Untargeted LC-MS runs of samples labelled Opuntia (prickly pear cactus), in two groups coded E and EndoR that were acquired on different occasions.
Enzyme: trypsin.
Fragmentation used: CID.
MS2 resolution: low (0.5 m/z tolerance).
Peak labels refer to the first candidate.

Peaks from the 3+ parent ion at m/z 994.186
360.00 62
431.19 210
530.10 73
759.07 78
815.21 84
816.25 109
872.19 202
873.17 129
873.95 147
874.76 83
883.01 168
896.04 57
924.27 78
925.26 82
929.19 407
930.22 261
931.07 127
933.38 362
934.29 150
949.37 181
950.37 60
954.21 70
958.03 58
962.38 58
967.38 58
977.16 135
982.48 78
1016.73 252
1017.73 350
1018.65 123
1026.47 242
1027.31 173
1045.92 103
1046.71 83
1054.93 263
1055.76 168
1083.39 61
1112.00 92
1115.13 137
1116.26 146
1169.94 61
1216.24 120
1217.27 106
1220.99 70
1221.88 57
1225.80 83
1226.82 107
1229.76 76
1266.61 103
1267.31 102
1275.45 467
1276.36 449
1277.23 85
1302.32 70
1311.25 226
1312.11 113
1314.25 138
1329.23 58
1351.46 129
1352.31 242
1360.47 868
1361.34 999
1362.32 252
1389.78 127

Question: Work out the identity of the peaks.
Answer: y4 = 360.00, y5 = 431.19, y6 = 530.10, y9 = 815.21, y10 = 872.19, y11 = 929.19, y12 = 1115.13, y13 = 1216.24, y22²⁺ = 1016.73, y27²⁺ = 1229.76, b10 = 949.37, b19²⁺ = 883.01, b20²⁺ = 933.38, b21²⁺ = 1026.47, b22²⁺ = 1054.93, b23²⁺ = 1083.39, b24²⁺ = 1112.00, b25²⁺ = 1169.94, b26²⁺ = 1225.80, b28²⁺ = 1311.25, b29²⁺ = 1360.47, y27-H2O²⁺ = 1220.99, b19-H2O²⁺ = 873.95, b20-H2O²⁺ = 924.27, b22-H2O²⁺ = 1045.92, b27-H2O²⁺ = 1266.61, b29-H2O²⁺ = 1351.46, b14 or b27²⁺ = 1275.45, y10 13C = 873.17, y11 13C = 930.22, b10 13C = 950.37, y13 13C = 1217.27

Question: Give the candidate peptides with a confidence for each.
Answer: THVLAPSATAPGATTSTSLTWGGGDLVAVGGK, near certain, 99%

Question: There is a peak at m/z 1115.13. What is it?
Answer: m/z 1115.13, ion y12, the last 12 residues (WGGGDLVAVGGK), charge 1+.